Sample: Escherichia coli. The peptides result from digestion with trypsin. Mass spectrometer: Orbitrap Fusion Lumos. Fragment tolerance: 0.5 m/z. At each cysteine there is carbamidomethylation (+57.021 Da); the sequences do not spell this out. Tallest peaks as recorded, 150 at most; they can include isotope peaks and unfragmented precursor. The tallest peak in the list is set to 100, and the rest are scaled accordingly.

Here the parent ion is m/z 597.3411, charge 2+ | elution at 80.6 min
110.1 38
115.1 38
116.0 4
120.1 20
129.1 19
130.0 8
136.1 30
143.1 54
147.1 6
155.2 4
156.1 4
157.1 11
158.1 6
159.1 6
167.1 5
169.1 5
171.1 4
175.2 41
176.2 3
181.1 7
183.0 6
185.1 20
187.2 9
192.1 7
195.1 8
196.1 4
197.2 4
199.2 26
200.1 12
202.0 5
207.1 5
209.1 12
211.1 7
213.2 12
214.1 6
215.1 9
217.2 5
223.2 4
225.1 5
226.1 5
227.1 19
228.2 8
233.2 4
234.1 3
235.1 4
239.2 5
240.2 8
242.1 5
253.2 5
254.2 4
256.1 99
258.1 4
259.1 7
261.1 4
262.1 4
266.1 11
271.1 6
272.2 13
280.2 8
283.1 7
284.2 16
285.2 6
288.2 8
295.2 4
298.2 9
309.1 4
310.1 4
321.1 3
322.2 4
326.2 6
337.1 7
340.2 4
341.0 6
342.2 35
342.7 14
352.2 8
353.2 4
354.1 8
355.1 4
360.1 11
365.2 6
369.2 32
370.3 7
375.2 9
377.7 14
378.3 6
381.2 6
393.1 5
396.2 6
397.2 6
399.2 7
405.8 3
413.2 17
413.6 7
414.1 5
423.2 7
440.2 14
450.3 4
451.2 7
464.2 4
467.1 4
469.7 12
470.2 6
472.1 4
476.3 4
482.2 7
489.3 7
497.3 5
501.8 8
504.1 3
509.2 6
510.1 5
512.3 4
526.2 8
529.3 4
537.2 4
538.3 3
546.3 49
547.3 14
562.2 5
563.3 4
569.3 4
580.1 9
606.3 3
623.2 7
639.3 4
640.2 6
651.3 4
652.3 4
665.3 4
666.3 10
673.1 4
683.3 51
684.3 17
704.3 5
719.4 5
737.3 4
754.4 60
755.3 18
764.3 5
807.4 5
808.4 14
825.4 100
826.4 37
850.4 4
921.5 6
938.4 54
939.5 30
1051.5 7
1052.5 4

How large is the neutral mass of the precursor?
1192.668 Da, found by subtracting 1.00728 from the m/z and multiplying the difference by 2.

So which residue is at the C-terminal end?
Arginine, written R.

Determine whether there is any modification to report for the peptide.
Modified: yes (carbamylation on the N-terminus).

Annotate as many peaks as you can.
y1 +R at 175.2; y2 +L at 288.2; y3 +S at 375.2; y4 +N at 489.3; y5 +G at 546.3; y6 +H at 683.3; y6^2 at 342.2; y7 +A at 754.4; y7^2 at 377.7; y8 +A at 825.4; y8^2 at 413.2; y9 +I at 938.4; y9^2 at 469.7; y10^2 +I at 526.2; b1 +[Carbamyl]-V at 143.1; b2 +I at 256.1; b3 +I at 369.2; b4 +A at 440.2; y1-H2O at 157.1; y2-NH3 at 271.1; y5-NH3 at 529.3; y6-H2O at 665.3; y6-NH3 at 666.3; y8-H2O at 807.4; y8-NH3 at 808.4; y9-NH3 at 921.5; a1 at 115.1; imm. H at 110.1; b3 M+1 at 370.3; y5 M+1 at 547.3; y6 M+1 at 684.3; y7 M+1 at 755.3; y8 M+1 at 826.4; y9 M+1 at 939.5

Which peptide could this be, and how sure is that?
[Carbamyl]-VIIAAHGNSLR, probability 0.90

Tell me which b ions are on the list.
b1, b2, b3 and b4.

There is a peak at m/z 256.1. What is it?
m/z 256.1 = b2; the first 2 residues (VI), charge 1+.

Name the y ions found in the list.
y1, y2, y3, y4, y5, y6, y7, y8, y9 and y10.

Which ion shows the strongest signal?
m/z 825.4 = y8; the last 8 residues (AAHGNSLR), charge 1+.